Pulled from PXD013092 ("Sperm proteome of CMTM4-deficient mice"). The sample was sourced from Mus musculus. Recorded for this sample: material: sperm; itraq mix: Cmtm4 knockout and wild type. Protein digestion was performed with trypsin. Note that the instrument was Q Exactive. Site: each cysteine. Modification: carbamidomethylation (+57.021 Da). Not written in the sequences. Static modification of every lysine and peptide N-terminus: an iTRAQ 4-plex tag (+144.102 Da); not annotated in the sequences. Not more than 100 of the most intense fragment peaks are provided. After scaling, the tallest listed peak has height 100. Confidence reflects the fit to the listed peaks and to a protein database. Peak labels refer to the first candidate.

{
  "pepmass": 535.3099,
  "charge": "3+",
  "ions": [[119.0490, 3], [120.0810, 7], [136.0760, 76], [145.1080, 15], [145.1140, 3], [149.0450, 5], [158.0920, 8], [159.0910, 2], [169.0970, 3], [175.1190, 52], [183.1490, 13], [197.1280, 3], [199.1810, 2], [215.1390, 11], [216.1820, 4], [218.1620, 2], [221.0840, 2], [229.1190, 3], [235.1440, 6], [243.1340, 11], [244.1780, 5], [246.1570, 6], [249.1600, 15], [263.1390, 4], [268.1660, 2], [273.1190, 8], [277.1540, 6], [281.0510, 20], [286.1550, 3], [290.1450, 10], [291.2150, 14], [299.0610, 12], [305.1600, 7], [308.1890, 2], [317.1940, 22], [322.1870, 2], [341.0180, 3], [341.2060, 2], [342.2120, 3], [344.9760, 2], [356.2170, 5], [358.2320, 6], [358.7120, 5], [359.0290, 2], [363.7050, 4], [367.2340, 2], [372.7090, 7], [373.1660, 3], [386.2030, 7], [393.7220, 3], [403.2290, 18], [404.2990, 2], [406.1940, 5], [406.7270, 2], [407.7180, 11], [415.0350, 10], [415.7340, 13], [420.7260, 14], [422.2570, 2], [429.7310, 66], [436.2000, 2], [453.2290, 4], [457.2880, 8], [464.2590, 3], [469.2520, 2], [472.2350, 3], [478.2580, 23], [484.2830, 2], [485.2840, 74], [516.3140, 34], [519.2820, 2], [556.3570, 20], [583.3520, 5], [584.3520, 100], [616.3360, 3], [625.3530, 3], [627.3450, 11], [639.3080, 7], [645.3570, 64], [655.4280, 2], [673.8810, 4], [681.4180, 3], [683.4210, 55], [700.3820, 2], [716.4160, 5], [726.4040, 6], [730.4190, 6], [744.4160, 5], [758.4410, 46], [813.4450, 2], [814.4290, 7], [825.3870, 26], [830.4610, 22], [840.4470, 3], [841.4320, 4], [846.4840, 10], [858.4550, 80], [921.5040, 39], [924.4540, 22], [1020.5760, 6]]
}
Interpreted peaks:
y1+: 175.1190
y2+: 290.1450
y3+: 403.2290
y4+: 516.3140
y5+: 645.3570
y6+: 758.4410
y7+: 921.5040
y8+: 1020.5760
b1+: 246.1570
b2+: 317.1940
b4+: 485.2840
b5+: 584.3520
b6+: 683.4210
b7+: 846.4840
y1-NH3+: 158.0920
y2-NH3+: 273.1190
y3-NH3+: 386.2030
y5-H2O+: 627.3450
a1+: 218.1620
a4+: 457.2880
a5+: 556.3570
a6+: 655.4280
internal AP: 169.0970
internal IE-CO: 215.1390
internal LD: 229.1190
internal VY-CO: 235.1440
internal IE: 243.1340
internal YI-CO: 249.1600
internal VY: 263.1390
internal PAV: 268.1660
internal YI: 277.1540
internal IEI: 356.2170
internal PAVV: 367.2340
internal YIE: 406.1940
internal YIEI: 519.2820
Y immonium: 136.0760
intact tag: 145.1080
Top hit: TAPAVVYIEILDR 0.99
Molecular formula: C71[13C]3H122N17[15N]O21; Intensity explained: 59%; Cleavages seen: 11 of 12; Source protein: Serine protease HTRA2, mitochondrial (Htra2, Q9JIY5); Residues: 157-169; Organism: Mus musculus